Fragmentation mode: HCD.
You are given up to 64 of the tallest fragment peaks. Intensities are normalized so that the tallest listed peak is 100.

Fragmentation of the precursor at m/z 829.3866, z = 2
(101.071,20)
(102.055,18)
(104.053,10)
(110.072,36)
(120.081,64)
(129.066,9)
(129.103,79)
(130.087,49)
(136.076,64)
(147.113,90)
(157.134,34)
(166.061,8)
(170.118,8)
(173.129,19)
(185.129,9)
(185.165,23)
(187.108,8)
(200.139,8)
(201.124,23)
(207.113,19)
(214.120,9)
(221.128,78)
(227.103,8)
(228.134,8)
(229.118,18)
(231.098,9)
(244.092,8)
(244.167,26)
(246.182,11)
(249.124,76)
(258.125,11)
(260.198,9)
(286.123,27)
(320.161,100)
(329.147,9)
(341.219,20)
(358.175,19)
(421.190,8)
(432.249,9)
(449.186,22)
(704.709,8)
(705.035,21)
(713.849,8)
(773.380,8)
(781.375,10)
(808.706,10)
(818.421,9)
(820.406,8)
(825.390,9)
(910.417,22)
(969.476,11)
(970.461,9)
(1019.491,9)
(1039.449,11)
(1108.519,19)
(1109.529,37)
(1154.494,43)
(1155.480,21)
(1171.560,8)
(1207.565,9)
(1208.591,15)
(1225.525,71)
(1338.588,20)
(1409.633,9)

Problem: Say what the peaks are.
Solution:
- y1+ +K, 147.113
- y2+ +V, 246.182
- y4+ +GE, 432.249
- y7+ +DYA, 781.375
- y8+ +E, 910.417
- y9+ +E, 1039.449
- y10+ +D, 1154.494
- y11+ +A, 1225.525
- y12+ +I, 1338.588
- y13+ +A, 1409.633
- b2+ +TF, 249.124
- b3+ +A, 320.161
- b10+, 1155.480
- y1-H2O+, 129.103
- y1-NH3+, 130.087
- a2+, 221.128
- int(AG-CO), 101.071
- int(AG), 129.066
- int(AI-CO), 157.134
- int(AI), 185.129
- int(EV-CO), 201.124
- int(EV), 229.118
- imm. E, 102.055
- imm. F, 120.081
- imm. Y, 136.076

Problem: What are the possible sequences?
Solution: TFAIADEEDYAGEVK (near certain, 99%)

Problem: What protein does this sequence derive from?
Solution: Protein disulfide-isomerase A4 (PDIA4, P13667), residues 449 to 463.

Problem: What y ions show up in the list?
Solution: y1, y2, y4, y7, y8, y9, y10, y11, y12 and y13.

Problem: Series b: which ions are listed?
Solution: b2, b3 and b10.

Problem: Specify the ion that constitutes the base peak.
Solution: Identity of m/z 320.161: b3+ - the first 3 residues (TFA), charge 1+.